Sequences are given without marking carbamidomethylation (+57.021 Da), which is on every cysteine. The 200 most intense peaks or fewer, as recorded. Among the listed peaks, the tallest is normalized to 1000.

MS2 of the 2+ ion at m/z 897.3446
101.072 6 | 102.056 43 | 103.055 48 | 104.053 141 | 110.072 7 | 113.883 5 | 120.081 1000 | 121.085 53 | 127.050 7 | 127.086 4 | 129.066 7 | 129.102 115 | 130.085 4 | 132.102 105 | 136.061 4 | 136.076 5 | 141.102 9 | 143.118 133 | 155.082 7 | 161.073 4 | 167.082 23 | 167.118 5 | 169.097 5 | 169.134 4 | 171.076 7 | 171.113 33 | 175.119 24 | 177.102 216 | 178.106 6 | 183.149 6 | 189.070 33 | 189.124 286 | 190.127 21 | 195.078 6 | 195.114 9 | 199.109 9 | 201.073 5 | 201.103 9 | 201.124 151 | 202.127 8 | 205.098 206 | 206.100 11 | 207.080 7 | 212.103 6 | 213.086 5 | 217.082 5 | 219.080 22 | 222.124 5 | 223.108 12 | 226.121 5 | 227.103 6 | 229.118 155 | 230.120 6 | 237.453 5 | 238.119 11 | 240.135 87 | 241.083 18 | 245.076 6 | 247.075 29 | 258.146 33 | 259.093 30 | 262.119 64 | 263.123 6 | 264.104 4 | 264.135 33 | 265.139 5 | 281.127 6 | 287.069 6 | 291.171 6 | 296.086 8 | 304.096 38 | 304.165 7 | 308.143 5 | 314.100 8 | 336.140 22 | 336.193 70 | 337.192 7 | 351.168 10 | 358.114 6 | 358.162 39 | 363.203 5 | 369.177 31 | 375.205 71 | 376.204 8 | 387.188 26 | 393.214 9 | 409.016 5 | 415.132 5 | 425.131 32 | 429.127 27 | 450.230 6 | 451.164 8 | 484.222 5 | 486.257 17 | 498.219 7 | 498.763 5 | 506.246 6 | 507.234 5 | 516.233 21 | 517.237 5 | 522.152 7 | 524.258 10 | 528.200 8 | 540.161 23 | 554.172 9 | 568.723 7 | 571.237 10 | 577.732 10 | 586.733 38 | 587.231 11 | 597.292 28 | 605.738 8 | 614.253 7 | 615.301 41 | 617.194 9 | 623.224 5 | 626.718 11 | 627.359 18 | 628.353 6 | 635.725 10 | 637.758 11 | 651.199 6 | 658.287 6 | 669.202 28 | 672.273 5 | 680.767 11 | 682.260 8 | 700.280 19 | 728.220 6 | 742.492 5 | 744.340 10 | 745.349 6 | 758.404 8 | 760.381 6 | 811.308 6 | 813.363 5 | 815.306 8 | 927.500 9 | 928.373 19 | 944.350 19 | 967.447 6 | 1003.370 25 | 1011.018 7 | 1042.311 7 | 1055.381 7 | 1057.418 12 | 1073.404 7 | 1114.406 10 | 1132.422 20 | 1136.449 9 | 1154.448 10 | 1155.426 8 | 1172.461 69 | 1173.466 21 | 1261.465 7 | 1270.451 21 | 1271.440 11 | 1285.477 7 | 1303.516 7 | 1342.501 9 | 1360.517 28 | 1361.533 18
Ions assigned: 132.102 y1, 189.124 y2, 336.193 y3, 393.214 y4, 524.258 y5, 229.118 b2, 358.162 b3, 486.257 b4, 615.301 b5, 744.340 b6, 1270.451 b10, 635.725 b10^2, 171.113 y2-H2O, 375.205 y4-H2O, 597.292 b5-H2O, 813.363 b7-H3PO4, 1172.461 b10-H3PO4, 586.733 b10-H3PO4^2, 626.718 b10-H2O^2, 1360.517 b12-H3PO4, 680.767 b12-H3PO4^2, 201.124 a2, 161.073 internal MG-CO, 177.102 internal GF-CO, 189.070 internal MG, 205.098 internal GF, 217.082 internal DE-CO, 219.080 internal DM-CO, 240.135 internal EK-H2O, 241.083 internal EE-H2O, 245.076 internal DE, 247.075 internal DM, 258.146 internal EK, 259.093 internal EE, 262.119 internal GFG, 304.096 internal DMG, 336.140 internal MGF, 369.177 internal EEK-H2O, 387.188 internal EEK, 451.164 internal DMGF, 516.233 internal EEKE, 102.056 imm. E, 104.053 imm. M, 120.081 imm. F, 121.085 imm. F+i, 178.106 internal GF-CO+i, 190.127 y2+i, 202.127 a2+i, 206.100 internal GF+i, 230.120 b2+i, 263.123 internal GFG+i, 517.237 internal EEKE+i, 587.231 b10-H3PO4^2+i, 745.349 b6+i, 1173.466 b10-H3PO4+i
Best match: VEEKEES(ph)DEDMGFGL - 99%
Monoisotopic mass: 1792.6750 Da; Backbone bonds with an ion: 10 of 14; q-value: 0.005; Observed mass: 1792.675 Da; Peptide ends: one end was not made by the enzyme; Residues whose order the peaks leave open: V1-E2, S7-D10

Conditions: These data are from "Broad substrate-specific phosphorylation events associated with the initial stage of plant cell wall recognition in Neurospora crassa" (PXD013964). The biological source of the sample is Neurospora crassa. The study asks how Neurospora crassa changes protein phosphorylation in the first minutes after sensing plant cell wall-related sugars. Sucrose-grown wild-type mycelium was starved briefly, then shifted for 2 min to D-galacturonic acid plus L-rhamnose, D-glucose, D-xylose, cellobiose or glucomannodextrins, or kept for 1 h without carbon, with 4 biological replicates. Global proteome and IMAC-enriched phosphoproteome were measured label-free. The sample: strain: FGSC 2489; genotype: wild type; medium: Vogel's salts, pre-grown on 2% sucrose; treatment: D-glucose; dose: 2 mM; time: 2 minute; extract: IMAC phosphopeptide enrichment. The digestion used trypsin. Spectra were acquired on Q Exactive.